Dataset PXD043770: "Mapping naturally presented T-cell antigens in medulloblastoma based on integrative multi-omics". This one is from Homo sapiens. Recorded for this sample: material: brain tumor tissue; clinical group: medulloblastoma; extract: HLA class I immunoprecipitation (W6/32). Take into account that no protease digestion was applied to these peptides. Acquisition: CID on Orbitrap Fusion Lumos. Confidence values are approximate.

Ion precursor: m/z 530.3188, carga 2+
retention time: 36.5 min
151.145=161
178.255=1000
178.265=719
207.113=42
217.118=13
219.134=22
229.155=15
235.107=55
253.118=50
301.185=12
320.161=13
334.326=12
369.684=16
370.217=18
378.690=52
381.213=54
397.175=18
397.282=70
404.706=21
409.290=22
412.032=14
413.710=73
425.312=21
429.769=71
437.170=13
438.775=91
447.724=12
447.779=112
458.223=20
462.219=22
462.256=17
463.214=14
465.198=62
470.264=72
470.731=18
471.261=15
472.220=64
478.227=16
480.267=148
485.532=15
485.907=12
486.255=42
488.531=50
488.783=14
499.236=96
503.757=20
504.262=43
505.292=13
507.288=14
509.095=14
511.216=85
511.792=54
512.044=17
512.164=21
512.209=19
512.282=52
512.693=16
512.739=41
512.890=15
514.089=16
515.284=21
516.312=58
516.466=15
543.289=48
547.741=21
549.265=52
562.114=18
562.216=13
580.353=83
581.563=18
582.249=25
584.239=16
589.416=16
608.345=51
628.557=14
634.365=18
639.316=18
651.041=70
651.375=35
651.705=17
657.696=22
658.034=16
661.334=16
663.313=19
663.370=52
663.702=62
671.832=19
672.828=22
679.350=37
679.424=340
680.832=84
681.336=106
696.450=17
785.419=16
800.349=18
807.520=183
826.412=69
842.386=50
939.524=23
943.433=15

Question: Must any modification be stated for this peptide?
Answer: Negative.

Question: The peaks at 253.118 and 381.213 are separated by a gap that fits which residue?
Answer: The separation is 128.095, consistent with lysine (K) at residue mass 128.095.

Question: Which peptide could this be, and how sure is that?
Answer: RVNPLVKSF [98%]

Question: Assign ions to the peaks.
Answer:
y2 253.118
y3 381.213
b3 370.217
b5 580.353
b6 679.424
b7 807.520
b8(2+) 447.779
y2-18 235.107
b8-18(2+) 438.775

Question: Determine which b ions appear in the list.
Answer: b3, b5, b6, b7 and b8.

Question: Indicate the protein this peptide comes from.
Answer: FERM domain-containing protein 3 (FRMD3, A2A2Y4), residues 520 to 528.